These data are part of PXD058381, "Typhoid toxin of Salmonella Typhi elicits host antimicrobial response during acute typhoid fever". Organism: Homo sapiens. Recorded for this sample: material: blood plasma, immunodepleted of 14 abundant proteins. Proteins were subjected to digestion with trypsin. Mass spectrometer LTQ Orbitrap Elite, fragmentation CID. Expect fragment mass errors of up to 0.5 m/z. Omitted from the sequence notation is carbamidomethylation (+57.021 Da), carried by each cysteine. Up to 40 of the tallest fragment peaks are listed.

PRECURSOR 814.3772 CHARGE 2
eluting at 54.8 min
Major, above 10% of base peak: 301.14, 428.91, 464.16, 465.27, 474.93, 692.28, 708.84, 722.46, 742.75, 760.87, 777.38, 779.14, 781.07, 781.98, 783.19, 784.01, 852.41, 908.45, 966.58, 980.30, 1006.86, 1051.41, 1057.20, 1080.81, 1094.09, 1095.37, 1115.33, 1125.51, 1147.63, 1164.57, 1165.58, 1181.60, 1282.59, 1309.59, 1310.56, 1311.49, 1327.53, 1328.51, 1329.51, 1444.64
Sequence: [Formyl]-IASFSQNCDIYPGK (leaning, 65%) / IAS[Formyl]FSQNCDIYPGK (doubtful, 25%)
Localization is not certain.
Protein match: Kininogen-1 (KNG1, P01042) | Residues: 241-254 | Taxon: Homo sapiens
Assigned peaks for the first candidate:
301.14  y3
464.16  y4
465.27  y4 M+1
474.93  y8-H2O²⁺
692.28  y6
852.41  y7
966.58  y8
1051.41  b9
1164.57  b10
1165.58  b10 M+1
1181.60  y10
1309.59  b11-H2O
1310.56  b11-NH3 or y11-H2O
1327.53  b11
1328.51  y11
1329.51  y11 M+1